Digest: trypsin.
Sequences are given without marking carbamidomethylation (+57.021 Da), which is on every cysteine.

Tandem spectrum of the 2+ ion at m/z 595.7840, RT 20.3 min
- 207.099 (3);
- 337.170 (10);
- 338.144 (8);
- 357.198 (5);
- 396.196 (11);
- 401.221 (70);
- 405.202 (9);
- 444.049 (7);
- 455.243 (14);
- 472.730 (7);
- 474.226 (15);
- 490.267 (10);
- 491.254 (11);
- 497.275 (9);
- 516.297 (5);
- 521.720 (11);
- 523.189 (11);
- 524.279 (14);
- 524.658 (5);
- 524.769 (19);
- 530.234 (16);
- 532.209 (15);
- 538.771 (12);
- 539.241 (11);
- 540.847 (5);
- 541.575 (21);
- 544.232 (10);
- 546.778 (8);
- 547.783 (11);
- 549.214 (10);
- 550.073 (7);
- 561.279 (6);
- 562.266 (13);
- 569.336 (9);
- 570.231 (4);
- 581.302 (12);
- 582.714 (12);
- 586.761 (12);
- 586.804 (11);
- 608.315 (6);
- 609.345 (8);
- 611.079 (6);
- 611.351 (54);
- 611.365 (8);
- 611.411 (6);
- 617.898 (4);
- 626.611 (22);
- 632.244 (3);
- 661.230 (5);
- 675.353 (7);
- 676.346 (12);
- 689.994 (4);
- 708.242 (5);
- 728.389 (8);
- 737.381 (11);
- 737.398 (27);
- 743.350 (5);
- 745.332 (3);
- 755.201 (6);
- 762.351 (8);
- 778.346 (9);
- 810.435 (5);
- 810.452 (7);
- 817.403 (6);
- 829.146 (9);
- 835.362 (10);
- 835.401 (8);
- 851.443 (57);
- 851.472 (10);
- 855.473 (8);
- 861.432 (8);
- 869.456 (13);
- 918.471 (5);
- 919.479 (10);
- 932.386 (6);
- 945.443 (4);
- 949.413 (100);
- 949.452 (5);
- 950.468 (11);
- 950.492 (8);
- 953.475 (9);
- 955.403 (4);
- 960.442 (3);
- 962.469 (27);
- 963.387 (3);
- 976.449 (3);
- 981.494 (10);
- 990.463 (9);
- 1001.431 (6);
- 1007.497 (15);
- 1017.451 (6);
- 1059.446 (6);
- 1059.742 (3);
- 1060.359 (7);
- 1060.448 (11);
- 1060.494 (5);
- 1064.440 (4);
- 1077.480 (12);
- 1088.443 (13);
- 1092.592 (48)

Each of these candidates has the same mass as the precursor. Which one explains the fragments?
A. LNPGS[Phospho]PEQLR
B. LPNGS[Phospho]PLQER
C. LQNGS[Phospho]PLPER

LQNGS[Phospho]PLPER, candidate C. The b and y ions that match come to 3 for A, 3 for B and 7 for C.

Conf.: firm, 99%
Assignments:
y3: 401.221
y4-NH3: 497.275
y9-H2O^2: 530.234
y9^2: 539.241
y5: 611.351
y7-H3PO4: 737.398
y6: 778.346
y7: 835.362
y8-H3PO4: 851.443
b9-H3PO4: 918.471
y8-NH3: 932.386
y8: 949.413
y9-H2O: 1059.446
y9-NH3: 1060.448
y9: 1077.480